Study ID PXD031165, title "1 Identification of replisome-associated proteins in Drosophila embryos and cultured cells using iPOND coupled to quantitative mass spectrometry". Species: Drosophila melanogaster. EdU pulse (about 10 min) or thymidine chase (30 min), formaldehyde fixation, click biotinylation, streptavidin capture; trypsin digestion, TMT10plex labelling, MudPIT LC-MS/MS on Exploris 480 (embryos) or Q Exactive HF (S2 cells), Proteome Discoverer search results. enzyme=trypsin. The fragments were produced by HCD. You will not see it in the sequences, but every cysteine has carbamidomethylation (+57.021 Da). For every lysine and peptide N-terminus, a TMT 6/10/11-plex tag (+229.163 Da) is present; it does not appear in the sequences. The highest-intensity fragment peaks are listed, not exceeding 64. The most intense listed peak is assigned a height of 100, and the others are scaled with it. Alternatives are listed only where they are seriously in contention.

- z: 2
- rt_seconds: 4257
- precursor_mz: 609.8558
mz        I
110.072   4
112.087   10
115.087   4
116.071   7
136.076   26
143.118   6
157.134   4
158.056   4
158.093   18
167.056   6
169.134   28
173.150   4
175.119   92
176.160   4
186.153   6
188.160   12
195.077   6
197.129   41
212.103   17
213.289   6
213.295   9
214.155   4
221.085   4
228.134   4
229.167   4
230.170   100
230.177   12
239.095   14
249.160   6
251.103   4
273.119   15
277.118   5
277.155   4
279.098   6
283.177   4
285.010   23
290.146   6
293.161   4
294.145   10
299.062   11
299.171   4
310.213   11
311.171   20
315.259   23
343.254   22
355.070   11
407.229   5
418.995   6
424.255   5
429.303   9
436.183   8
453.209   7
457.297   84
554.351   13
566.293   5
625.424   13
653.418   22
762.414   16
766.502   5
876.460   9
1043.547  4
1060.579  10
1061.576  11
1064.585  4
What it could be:
- LNPVIYDR - 0.99
Modifications: only the fixed ones
Calculated monoisotopic mass: 1217.6971 Da
Matched intensity: 73%
Backbone bonds with an ion: 7 of 7
From protein: Transcription factor Adf-1 (Adf1, P05552)
Protein's organism: Drosophila melanogaster
Precursor neutral mass: 1217.697 Da
Stretches of unproven order: none
Matched peaks: 112.087 = R-17 immonium; 136.076 = Y immonium; 158.093 = y1-17; 169.134 = internal PV-28; 175.119 = y1; 197.129 = internal PV; 212.103 = internal NP; 230.170 = cleaved tag; 249.160 = internal IY-28; 251.103 = internal YD-28; 273.119 = y2-17; 277.155 = internal IY; 279.098 = internal YD; 290.146 = y2; 310.213 = internal PVI; 311.171 = internal NPV; 315.259 = a1; 343.254 = b1; 424.255 = internal NPVI; 429.303 = a2; 436.183 = y3-17; 453.209 = y3; 457.297 = b2; 554.351 = b3; 566.293 = y4; 625.424 = a4; 653.418 = b4; 762.414 = y6; 766.502 = b5; 876.460 = y7